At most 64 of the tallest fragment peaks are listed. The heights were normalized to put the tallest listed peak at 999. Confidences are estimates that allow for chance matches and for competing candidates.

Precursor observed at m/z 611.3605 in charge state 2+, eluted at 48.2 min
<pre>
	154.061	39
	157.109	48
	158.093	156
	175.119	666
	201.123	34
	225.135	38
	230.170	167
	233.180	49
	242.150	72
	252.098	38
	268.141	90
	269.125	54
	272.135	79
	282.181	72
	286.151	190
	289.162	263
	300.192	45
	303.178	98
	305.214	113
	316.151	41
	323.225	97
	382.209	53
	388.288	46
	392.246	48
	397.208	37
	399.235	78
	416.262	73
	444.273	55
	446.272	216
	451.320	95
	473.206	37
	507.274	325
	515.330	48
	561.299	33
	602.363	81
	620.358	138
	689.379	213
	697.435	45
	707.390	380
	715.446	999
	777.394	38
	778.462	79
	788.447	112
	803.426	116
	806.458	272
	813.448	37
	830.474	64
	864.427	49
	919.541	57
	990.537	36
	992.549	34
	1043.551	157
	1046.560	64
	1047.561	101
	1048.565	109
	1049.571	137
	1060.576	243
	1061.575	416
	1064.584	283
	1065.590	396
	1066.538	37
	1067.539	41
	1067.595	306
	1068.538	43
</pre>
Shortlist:
- [TMTpro]-SEVSVLQR | low
- [TMTpro]-ESVSVLQR | very low
The order of two neighbouring residues is in doubt.
Neutral mass: 1220.706 Da
Explained peaks, taking the likeliest candidate: 157.109 -> y1-H2O+ | 158.093 -> y1-NH3+ | 175.119 -> y1+ | 282.181 -> int. SVL-H2O | 286.151 -> y2-NH3+ | 300.192 -> int. SVL | 303.178 -> y2+ | 305.214 -> tag ion | 316.151 -> int. EVS | 392.246 -> b1+ | 399.235 -> y3-NH3+ | 416.262 -> y3+ | 515.330 -> y4+ | 602.363 -> y5+ | 620.358 -> b3+ | 689.379 -> b4-H2O+ | 707.390 -> b4+ | 778.462 -> a5+ | 788.447 -> b5-H2O+ | 806.458 -> b5+ | 813.448 -> y7-NH3+ | 830.474 -> y7+ | 919.541 -> b6+

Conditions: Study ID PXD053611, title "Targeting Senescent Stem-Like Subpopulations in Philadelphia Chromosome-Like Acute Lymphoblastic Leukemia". The sample was prepared from Mus musculus. The sample: run type: fraction series; material: leukemia cells from xenograft; health: CRLF2-rearranged Ph-like B-cell acute lymphoblastic leukemia; treatment: ruxolitinib in vivo; extract: TiO2 phosphopeptide enrichment; mixed channels: ruxolitinib 0, 3, 7, 28, 56 days in two xenograft models; fraction: 20. The peptides come from proteins digested with trypsin. Spectra were recorded on Q Exactive HF using HCD fragmentation.